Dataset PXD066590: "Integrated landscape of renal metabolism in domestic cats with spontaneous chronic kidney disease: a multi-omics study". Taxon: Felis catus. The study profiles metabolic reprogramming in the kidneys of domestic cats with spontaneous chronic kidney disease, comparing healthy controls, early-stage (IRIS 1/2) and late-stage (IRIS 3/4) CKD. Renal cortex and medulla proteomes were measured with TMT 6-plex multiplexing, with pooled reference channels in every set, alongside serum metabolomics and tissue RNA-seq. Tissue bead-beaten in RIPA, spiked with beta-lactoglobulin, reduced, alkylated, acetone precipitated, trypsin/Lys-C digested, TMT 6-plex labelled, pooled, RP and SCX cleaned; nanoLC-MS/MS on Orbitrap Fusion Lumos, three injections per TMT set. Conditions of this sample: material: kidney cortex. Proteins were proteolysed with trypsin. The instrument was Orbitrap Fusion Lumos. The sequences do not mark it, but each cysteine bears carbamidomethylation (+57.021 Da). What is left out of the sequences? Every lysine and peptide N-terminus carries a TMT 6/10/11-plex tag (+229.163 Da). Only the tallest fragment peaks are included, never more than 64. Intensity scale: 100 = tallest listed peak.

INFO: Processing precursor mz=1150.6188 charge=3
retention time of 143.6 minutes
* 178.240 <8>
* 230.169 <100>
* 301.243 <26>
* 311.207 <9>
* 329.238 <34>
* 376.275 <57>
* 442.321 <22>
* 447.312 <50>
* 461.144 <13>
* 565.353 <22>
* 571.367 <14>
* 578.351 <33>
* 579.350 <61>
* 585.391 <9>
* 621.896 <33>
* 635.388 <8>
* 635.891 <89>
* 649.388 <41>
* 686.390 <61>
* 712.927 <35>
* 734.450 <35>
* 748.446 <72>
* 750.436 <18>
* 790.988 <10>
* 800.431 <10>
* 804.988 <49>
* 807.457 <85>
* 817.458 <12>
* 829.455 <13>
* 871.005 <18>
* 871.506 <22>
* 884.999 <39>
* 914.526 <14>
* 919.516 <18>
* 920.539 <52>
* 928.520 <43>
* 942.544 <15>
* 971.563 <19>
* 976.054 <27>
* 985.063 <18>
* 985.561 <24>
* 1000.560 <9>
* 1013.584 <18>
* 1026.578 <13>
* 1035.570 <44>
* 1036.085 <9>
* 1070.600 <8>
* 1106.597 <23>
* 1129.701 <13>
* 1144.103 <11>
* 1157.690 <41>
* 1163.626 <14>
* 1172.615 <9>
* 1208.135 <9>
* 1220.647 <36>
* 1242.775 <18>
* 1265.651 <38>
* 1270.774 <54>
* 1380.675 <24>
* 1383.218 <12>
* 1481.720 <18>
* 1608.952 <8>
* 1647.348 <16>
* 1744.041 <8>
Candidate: VLEDNKLPGAICSLTCGGADIGTAMAK
Match confidence: 99%
Mods: only the fixed ones; Chemical formula: C139[13C]12H256N35[15N]3O46S3; Precursor mass error: +0.3 ppm; Explained intensity: 81%; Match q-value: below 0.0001; Neutral mass: 3448.835 Da
Fragment matches: tag ion = 230.169; b7++ = 635.891; y6 = 807.457; b10++ = 748.446; b4 = 686.390; b6++ = 579.350; y1 = 376.275; b7 = 1270.774; y7 = 920.539; y2 = 447.312; b11++ = 804.988; y8 = 1035.570; b13++ = 928.520; b6 = 1157.690; y4 = 649.388; b12++ = 884.999; b20++ = 1265.651; y11 = 1220.647; b9++ = 712.927; b1 = 329.238; y3 = 578.351; b14-H2O++ = 976.054; a1 = 301.243; b14++ isotope = 985.561; y12 = 1380.675; y9 = 1106.597; b2 = 442.321; y5 = 750.436; b14++ = 985.063; a7 = 1242.775; y13 = 1481.720; b13-H2O++ = 919.516; b3 = 571.367; y10 = 1163.626; b15-H2O++ = 1026.578; a6 = 1129.701; b17++ = 1144.103; b5 = 800.431; b18++ = 1172.615; b19++ = 1208.135; internal NKL = 585.391